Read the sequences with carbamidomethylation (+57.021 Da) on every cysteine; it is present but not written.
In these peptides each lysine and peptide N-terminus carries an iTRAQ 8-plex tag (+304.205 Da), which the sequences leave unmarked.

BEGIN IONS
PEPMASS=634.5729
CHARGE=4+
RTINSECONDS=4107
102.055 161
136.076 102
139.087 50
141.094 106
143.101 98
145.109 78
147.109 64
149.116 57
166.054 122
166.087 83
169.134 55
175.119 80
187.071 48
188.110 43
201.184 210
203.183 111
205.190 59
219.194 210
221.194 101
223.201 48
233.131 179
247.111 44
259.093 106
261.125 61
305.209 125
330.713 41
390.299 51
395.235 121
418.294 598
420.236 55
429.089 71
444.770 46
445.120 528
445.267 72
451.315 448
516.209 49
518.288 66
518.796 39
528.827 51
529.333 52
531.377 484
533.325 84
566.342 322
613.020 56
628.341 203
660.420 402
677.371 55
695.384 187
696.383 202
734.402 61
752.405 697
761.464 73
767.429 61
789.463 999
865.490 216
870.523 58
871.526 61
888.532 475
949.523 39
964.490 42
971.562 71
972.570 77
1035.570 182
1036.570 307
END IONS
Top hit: unknown
Some peaks fit a peptide that may have been co-isolated: LIEEVM(ox)IGEDK, 3+, precursor 634.02. Ions: 451.315 y1, 531.377 b2, 566.342 y2, 660.420 b3, 695.384 y3, 752.405 y4, 789.463 b4, 865.490 y5, 888.532 b5, 1035.570 b6

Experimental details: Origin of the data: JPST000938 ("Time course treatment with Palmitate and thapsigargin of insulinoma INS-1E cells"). The biological material was derived from Rattus rattus. Conditions of this sample: material: INS-1E insulinoma cells; strain: INS-1E. Enzyme: trypsin. Tandem mass spectra were obtained on LTQ Orbitrap Velos by means of HCD fragmentation.